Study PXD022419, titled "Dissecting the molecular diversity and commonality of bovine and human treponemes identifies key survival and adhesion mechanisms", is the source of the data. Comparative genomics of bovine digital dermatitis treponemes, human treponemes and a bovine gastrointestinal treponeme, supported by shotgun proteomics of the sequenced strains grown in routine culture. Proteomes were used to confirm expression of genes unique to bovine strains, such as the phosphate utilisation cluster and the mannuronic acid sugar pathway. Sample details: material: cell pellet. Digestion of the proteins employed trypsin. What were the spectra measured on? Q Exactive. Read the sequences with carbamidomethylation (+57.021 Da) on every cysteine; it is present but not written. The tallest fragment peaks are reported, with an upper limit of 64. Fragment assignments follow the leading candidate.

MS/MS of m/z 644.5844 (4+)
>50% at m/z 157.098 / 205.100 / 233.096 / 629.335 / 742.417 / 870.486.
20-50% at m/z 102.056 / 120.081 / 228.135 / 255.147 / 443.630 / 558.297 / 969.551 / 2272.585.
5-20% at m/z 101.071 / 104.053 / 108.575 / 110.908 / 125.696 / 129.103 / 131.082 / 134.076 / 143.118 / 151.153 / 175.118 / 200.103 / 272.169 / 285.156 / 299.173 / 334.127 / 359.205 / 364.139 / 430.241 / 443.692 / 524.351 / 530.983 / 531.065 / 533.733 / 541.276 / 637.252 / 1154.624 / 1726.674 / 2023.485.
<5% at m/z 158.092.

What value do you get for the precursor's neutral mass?
Applying (m/z − 1.00728) × 4 yields 2574.308 Da.

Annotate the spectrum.
175.118	y1
272.169	y2
359.205	y3
430.241	y4
558.297	y5
629.335	y6
742.417	y7
870.486	y8
969.551	y9
1154.624	y11
233.096	b2
364.139	b3
637.252	b6
158.092	y1-NH3
255.147	y2-NH3
541.276	y5-NH3
205.100	a2
200.103	internal AQ
228.135	internal IN
285.156	internal NAV
299.173	internal INA
334.127	internal MMA
101.071	Q immonium
102.056	E immonium
104.053	M immonium

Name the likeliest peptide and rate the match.
1. TMMMAAIESATGIINAVQIAQASPR 0.99

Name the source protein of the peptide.
Citrate lyase subunit beta (citE, A0A0B7GXI8, Treponema phagedenis), residues 125 to 149.